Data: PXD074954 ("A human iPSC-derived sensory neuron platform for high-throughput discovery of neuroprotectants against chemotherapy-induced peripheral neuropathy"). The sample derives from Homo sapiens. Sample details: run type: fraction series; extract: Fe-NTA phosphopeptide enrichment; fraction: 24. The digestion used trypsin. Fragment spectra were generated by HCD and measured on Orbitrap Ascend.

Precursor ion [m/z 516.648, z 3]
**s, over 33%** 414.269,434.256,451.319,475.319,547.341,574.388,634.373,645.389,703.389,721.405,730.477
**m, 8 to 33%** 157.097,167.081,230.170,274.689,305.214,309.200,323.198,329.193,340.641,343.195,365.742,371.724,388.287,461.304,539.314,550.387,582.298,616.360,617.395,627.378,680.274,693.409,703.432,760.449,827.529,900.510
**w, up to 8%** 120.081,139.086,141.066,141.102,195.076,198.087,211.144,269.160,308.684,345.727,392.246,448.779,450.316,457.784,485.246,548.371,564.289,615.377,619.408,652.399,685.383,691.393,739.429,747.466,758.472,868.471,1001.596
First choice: (+304.21)-ELSSPIS(-18.01)PK(+304.21)
Match confidence: strong
Molecular formula: C58[13C]14H120N12[15N]4O20 | Theoretical neutral mass: 1546.9216 Da | Share of listed intensity explained: 59% | Bond coverage: 8 of 8 | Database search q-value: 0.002 | Protein: Microtubule-associated protein 1A (MAP1A, P78559) | Taxon: Homo sapiens | Neutral mass: 1546.922 Da | Residues the ladder does not order: none
Labelled peaks: internal S(-18.01)P-CO 139.086; internal S(-18.01)P 167.081; internal PI 211.144; y2++ 274.689; whole tag 305.214; y3++ 309.200; y4++ 365.742; y5++ 414.269; b1 434.256; y6-H2O++ 448.779; y1 451.319; y6++ 457.784; b2 547.341; y2 548.371; b3-H2O 616.360; y3 617.395; b3 634.373; a4 693.409; b4-H2O 703.389; b4 721.405; y4 730.477; y5 827.529; y7 1001.596